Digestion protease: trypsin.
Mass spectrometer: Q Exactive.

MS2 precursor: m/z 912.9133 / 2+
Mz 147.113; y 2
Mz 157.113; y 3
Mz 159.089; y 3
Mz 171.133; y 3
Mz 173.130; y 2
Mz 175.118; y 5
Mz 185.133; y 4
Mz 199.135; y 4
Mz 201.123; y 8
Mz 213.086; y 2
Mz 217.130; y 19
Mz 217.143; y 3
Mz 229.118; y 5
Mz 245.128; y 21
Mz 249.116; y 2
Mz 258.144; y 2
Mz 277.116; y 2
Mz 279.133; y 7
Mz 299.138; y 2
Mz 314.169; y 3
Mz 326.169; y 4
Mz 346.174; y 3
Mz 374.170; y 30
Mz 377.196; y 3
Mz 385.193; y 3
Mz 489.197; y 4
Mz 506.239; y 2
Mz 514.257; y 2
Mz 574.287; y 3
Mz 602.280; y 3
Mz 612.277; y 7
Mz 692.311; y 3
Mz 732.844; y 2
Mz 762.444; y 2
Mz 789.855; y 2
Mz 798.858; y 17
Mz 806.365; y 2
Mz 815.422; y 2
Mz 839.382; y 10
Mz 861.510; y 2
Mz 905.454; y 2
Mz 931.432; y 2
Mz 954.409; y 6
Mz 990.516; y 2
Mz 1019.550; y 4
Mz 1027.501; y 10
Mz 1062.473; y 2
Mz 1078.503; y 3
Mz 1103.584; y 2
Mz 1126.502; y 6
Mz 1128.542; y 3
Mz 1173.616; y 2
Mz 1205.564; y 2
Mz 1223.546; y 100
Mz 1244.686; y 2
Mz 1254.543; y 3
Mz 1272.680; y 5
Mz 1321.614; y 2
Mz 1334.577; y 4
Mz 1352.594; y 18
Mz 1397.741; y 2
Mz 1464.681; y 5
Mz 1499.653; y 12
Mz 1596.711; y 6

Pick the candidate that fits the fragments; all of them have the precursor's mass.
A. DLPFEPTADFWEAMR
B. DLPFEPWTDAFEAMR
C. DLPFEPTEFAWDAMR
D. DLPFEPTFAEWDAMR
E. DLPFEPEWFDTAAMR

Option A, DLPFEPTADFWEAMR.

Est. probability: 0.99
Peaks accounted for: immonium W (159.089); y1 (175.118); a2 (201.123); b2 (229.118); int(PF) (245.128); int(FE) (277.116); b3 (326.169); int(PFE) (374.170); y3 (377.196); y4 (506.239); a5 (574.287); b5 (602.280); y10^2+ (612.277); y5 (692.311); y13-H2O^2+ (789.855); y13^2+ (798.858); y6 (839.382); y7 (954.409); y9 (1126.502); y10 (1223.546); y11-H2O (1334.577); y11 (1352.594); y12 (1499.653); y13 (1596.711)